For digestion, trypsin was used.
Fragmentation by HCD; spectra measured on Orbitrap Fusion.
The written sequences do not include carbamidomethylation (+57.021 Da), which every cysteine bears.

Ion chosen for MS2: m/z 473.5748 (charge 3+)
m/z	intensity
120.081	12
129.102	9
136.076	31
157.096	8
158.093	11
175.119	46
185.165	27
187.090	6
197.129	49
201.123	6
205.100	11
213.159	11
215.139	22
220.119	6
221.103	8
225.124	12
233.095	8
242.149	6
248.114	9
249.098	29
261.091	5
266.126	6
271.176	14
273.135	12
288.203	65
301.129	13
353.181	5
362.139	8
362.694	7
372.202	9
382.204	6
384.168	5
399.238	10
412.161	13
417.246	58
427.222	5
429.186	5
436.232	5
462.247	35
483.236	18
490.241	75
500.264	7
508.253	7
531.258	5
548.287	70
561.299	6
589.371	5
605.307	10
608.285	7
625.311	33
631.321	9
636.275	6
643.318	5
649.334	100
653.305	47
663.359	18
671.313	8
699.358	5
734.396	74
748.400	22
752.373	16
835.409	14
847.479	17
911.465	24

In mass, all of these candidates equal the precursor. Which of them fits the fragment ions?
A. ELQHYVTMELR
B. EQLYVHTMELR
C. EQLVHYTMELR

Best fit: A
Matching the b and y ions to the spectrum gives 9 for A, 5 for B and 5 for C.

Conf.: 99%
Peak labels:
649.33  y5
490.24  b4-H2O
548.29  y4
288.20  y2
417.25  y3
653.31  b5-H2O
175.12  y1
136.08  Y immonium
911.47  y7
215.14  a2
748.40  y6
752.37  b6-H2O
271.18  y2-NH3
301.13  internal HY
273.14  internal HY-CO
225.12  b2-H2O
205.10  internal TM-CO
158.09  y1-NH3
399.24  y3-H2O
631.32  y5-H2O
671.31  b5
233.10  internal TM
362.14  internal TME
508.25  b4
242.15  internal LQ
266.13  internal QH
201.12  internal VT
531.26  y4-NH3
353.18  b3-H2O
429.19  internal QHY
643.32  a5
261.09  internal ME